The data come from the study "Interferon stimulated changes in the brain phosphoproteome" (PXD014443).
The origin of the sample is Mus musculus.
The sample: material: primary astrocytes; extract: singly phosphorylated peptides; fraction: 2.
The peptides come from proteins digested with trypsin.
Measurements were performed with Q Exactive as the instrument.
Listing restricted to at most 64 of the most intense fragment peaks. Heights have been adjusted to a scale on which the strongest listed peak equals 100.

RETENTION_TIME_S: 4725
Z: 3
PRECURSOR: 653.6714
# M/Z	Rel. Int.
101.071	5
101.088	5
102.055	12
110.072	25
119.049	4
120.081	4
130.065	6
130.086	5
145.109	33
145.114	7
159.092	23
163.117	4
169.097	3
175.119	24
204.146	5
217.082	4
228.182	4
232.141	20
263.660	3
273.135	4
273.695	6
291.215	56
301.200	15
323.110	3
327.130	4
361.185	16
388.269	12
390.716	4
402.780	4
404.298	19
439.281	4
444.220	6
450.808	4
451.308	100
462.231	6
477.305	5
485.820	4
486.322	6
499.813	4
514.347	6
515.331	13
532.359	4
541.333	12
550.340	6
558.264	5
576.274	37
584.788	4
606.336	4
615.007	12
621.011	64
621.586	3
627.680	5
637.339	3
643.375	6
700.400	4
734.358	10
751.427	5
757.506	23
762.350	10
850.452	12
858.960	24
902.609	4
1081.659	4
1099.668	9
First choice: [iTRAQ4plex]-SETNWES[Phospho]PK[iTRAQ4plex]QIK[iTRAQ4plex]
Assignment confidence: high, 99%
Modifications: an iTRAQ 4-plex tag on the N-terminus, phosphorylation on S7, an iTRAQ 4-plex tag on K9 and an iTRAQ 4-plex tag on K12; Elemental formula: C75[13C]9H136N20[15N]3O28P; Monoisotopic mass: 1957.9876 Da; Precursor mass error: +2.4 ppm; Bond coverage: 10 of 11; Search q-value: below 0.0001; Source protein: Protein LYRIC (Mtdh, Q80WJ7); Protein positions: 559-570; Neutral mass: 1957.992 Da
Peaks accounted for: 101.071 [Q immonium]; 102.055 [E immonium]; 145.109 [tag ion]; 159.092 [W immonium]; 204.146 [a(1)]; 232.141 [b(1)]; 291.215 [y(1)]; 361.185 [b(2)]; 402.780 [y(4)(2+)]; 404.298 [y(2)]; 444.220 [b(3)-18]; 451.308 [y(5)(2+)]; 462.231 [b(3)]; 485.820 [y(6)-98(2+)]; 514.347 [y(3)-18]; 515.331 [y(3)-17]; 532.359 [y(3)]; 550.340 [y(7)-98(2+)]; 558.264 [b(4)-18]; 576.274 [b(4)]; 621.011 [precursor-98(3+)]; 643.375 [y(8)-98(2+)]; 700.400 [y(9)-98(2+)]; 734.358 [a(5)]; 762.350 [b(5)]; 1099.668 [y(7)-98]